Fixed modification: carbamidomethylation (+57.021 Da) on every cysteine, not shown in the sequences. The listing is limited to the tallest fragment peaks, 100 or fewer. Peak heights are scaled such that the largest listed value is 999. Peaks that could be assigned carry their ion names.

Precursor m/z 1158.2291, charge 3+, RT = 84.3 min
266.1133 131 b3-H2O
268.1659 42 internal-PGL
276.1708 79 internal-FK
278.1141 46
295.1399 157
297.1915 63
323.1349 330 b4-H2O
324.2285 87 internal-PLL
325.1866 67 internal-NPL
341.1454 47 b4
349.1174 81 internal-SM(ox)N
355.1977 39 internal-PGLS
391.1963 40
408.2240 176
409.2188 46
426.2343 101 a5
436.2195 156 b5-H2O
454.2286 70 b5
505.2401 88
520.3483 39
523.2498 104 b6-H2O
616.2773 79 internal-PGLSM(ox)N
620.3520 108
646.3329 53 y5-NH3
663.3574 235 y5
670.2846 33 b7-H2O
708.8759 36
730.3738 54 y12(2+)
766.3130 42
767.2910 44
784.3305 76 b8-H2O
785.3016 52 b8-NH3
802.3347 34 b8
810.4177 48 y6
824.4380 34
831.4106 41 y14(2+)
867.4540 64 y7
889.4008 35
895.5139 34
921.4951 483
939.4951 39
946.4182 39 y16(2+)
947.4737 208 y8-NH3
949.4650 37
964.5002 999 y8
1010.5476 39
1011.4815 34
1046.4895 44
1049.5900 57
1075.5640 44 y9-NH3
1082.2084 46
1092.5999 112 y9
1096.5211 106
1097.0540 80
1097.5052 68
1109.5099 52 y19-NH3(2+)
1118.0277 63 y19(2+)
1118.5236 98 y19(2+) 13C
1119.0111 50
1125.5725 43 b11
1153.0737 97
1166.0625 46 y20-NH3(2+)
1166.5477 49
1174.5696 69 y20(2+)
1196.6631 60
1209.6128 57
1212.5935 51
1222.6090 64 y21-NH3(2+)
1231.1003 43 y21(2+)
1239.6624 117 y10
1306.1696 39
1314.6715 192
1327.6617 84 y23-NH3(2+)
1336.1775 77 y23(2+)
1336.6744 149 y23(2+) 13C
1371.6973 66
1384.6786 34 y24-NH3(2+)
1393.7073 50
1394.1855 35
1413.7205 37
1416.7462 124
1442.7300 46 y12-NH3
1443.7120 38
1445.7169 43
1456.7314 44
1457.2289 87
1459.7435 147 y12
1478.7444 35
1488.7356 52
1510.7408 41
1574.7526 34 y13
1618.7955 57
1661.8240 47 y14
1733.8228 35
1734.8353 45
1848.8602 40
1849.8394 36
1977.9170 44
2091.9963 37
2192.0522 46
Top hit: EGPGLSM(ox)NPLLLTLEDDSDGYFKPGFPYK(carb)GR, probability 0.85
Modified residues: oxidation on M7 and carbamylation on K29 | Calculated monoisotopic mass: 3471.6657 Da | Mass error: -0.1 ppm | Share of listed intensity explained: 57% | Bonds covered: 16 of 30 | Residues whose order the peaks leave open: E1-G4, S6-N8, P9-L10, T13-E15, G20-Y21, P27-R31

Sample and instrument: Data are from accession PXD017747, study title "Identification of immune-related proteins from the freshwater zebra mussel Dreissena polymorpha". The sample material stems from Dreissena polymorpha. The protein sample was treated with trypsin for digestion. Spectra were acquired on Q Exactive HF.